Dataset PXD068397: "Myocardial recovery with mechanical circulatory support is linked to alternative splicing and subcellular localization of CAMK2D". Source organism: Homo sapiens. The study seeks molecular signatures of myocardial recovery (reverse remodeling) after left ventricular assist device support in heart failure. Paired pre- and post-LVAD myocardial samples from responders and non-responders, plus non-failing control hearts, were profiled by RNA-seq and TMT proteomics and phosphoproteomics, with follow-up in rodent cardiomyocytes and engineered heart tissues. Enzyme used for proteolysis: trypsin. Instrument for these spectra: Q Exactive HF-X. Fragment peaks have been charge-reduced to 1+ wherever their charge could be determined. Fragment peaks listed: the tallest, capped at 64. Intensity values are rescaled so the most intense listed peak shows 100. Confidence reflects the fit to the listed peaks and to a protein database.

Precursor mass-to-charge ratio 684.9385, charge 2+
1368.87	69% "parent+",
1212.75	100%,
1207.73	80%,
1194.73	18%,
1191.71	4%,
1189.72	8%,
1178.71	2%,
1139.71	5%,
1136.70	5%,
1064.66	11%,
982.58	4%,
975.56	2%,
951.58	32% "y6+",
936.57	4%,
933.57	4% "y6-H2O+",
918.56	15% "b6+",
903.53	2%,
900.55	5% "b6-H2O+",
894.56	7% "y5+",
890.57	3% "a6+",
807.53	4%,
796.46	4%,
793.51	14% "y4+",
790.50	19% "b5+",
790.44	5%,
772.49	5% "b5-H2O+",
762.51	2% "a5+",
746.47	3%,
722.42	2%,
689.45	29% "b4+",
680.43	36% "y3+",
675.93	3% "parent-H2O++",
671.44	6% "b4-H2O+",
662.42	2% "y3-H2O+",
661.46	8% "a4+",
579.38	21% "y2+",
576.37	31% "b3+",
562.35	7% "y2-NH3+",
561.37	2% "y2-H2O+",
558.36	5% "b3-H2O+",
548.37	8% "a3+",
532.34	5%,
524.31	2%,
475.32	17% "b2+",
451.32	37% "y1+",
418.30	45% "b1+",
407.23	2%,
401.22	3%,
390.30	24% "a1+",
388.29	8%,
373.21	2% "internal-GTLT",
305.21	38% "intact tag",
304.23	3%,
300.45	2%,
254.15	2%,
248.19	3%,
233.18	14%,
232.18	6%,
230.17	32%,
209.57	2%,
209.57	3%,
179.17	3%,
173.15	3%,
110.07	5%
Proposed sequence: (tmtpro)-LGTLTQK(tmtpro) (prob. 99%)
Monoisotopic mass: 1367.8633 Da
Precursor error: -0.7 ppm
Matched intensity: 58%
Backbone bonds with an ion: 6 of 6
Order taken from the database: none